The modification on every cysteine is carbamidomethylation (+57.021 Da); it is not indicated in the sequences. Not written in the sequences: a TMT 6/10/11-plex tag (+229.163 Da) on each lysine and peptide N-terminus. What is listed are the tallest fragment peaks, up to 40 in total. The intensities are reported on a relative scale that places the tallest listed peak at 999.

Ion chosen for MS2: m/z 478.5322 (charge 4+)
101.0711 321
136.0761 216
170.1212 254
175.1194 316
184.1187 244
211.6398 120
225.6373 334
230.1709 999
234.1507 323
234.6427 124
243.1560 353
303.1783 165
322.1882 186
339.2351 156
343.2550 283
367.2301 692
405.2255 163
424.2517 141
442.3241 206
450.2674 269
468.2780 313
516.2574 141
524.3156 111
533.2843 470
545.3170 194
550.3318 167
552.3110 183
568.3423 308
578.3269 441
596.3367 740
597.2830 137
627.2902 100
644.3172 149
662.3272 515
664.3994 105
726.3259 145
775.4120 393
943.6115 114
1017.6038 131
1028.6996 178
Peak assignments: 367.23: b1 +H; 184.12: b1^2; 468.28: b2 +T; 234.64: b2^2; 596.34: b3 +Q; 450.27: b2-H2O; 225.64: b2-H2O^2; 578.33: b3-H2O; 339.24: a1; 568.34: a3; 101.07: Q immonium; 230.17: tag ion
Proposed peptides:
#1 HTQIRPTMFPPK (confidence 0.35)
#2 other (confidence 0.65)
Observed mass: 1910.100 Da

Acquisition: Sample from Homo sapiens. Sample details: strain: iPSC line with NKX2-1 GFP and SFTPC tdTomato reporters; material: iPSC-derived alveolar epithelial type 2 cells; genotype: doxycycline-inducible KRAS G12D in AAVS1; extract: whole proteome; tmt mix: doxycycline vs vehicle. The digestion used trypsin. The mass spectrometer was Q Exactive HF-X. Note that fragments of known charge are reported as if singly charged.